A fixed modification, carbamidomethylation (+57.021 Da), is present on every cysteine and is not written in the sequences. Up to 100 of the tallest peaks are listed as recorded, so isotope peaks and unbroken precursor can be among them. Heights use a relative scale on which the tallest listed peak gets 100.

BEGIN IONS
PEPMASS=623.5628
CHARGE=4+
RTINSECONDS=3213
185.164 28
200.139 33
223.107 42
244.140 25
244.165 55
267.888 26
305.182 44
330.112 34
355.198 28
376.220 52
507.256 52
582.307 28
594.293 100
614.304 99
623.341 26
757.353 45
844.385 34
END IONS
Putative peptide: AKVLYITAHPHDEATSYSMATGK
Posterior probability: 0.90
Formula: C110H171N29O35S
Precursor mass error: +0.3 ppm
Matched intensity: 48%
From protein: FMN-dependent NADH:quinone oxidoreductase 2 (azoR2, O32224)
Position in protein: 2-24
Protein's organism: Bacillus subtilis
Measured neutral mass: 2490.222 Da
Identified fragments: 200.14 -> b(2); 305.18 -> y(3); 376.22 -> y(4); 507.26 -> y(5); 594.29 -> y(6); 757.35 -> y(7); 844.39 -> y(8)

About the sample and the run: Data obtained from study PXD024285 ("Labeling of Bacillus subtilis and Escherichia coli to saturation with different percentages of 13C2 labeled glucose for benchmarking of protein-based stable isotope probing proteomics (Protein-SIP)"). The study covers Escherichia coli and Bacillus subtilis subsp. subtilis 6051-HGW. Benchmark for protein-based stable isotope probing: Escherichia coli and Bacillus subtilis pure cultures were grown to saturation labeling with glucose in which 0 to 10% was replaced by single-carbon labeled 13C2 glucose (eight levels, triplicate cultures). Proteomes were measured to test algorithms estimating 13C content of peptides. Conditions of this sample: strain: ATCC 6051; material: cells; medium: Bacillus minimal medium with glucose; treatment: glucose-2-13C labeling; dose: 0% 13C2 glucose (natural abundance). The digestion used trypsin. Measured on Q Exactive Plus (HCD).